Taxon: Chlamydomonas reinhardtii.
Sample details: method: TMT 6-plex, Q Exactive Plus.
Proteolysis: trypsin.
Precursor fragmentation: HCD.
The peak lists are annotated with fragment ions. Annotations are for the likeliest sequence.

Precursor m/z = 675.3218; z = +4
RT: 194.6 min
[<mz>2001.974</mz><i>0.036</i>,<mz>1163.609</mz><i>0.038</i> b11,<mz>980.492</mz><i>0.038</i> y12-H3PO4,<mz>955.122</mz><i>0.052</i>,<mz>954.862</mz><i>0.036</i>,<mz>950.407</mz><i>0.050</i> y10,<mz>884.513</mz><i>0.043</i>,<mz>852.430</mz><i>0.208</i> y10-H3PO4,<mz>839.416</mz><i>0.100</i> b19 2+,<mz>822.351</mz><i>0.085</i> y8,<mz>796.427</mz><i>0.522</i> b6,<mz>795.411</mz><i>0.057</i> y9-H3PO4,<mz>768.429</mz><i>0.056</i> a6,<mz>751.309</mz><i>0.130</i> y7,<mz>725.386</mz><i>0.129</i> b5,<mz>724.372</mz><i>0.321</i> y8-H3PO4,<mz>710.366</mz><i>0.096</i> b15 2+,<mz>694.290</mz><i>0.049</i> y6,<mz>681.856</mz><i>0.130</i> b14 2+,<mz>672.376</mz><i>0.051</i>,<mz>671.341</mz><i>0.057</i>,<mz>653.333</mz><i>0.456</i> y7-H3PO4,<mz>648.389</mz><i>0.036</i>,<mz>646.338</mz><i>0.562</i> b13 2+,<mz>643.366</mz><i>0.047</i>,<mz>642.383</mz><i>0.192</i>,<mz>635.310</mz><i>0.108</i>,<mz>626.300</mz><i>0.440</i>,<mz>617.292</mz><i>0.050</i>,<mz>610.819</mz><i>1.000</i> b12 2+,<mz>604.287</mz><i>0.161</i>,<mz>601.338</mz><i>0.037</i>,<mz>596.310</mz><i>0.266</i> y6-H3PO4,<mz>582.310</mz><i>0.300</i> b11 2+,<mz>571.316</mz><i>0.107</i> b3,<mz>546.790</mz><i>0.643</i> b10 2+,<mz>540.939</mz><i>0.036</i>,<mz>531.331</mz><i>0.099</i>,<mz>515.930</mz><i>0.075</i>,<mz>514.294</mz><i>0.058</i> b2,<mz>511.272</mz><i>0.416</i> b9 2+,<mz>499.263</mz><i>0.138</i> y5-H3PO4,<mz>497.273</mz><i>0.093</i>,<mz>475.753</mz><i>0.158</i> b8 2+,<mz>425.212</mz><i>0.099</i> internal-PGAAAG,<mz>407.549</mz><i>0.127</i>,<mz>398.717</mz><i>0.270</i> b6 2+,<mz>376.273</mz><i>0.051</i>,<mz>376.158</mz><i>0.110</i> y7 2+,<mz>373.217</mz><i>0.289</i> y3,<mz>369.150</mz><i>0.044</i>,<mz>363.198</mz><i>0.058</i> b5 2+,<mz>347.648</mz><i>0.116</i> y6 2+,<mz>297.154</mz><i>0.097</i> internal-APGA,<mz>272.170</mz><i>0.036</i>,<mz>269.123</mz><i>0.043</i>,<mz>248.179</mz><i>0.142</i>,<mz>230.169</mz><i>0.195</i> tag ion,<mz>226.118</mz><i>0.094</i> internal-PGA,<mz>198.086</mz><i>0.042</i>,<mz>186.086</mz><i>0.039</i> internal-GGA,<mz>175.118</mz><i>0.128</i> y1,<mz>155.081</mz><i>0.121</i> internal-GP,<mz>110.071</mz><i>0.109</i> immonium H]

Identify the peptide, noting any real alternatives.
[TMT6plex]-FHGPGAPGAAAGAAGSGGGAGAAGPGS[Phospho]PTR
Certainty: firm, 99%
Other candidates: none